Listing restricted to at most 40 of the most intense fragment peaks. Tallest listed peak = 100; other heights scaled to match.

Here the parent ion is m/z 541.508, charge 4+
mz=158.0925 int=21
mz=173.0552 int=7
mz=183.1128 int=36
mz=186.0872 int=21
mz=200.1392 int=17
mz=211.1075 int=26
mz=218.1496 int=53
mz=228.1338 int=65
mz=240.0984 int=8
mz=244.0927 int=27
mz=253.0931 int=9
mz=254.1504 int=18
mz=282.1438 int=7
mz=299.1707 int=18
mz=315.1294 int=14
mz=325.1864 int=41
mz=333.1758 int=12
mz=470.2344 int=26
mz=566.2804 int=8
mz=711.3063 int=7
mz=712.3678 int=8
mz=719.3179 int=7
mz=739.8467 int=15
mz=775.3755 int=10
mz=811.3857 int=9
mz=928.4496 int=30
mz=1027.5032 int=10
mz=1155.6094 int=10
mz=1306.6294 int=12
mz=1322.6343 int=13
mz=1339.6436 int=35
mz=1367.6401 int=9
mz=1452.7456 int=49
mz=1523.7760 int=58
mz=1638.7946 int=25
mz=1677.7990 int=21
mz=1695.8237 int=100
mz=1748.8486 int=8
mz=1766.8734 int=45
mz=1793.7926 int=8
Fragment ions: 1695.82 -> y16-H3PO4, 228.13 -> b2, 1523.78 -> y14-H3PO4, 218.15 -> y2, 1452.75 -> y13-H3PO4, 1766.87 -> y17-H3PO4, 1339.64 -> y12-H3PO4, 928.45 -> y8, 244.09 -> int. EN, 470.23 -> y4, 211.11 -> b2-NH3, 1638.79 -> y15-H3PO4, 186.09 -> int. NA, 158.09 -> int. NA-CO, 299.17 -> b3, 200.14 -> a2, 315.13 -> int. AAGD, 333.18 -> y3, 1027.50 -> y9, 1155.61 -> y10, 253.09 -> int. HD, 811.39 -> y14 2+, 1793.79 -> y16, 712.37 -> y6, 173.06 -> int. GD, 719.32 -> y12 2+, 282.14 -> b3-NH3
First choice: LNAAGDAIS(+79.97)DKVSENKHDAK
Chance of being right: 90%
Chemical formula: C86H144N27O36P | Calculated mass: 2162.0005 Da | Observed mass: 2162.003 Da

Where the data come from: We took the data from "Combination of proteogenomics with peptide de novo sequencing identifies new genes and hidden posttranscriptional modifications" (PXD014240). Sample species: Sordaria macrospora. Experimental condition: strain: R19027 (wild type); genotype: wild type; genome: PRJNA391581; material: mycelium; time: 7 days; medium: BMM liquid medium; method: trypsin digestion, pH 8. The enzyme used for digestion was trypsin.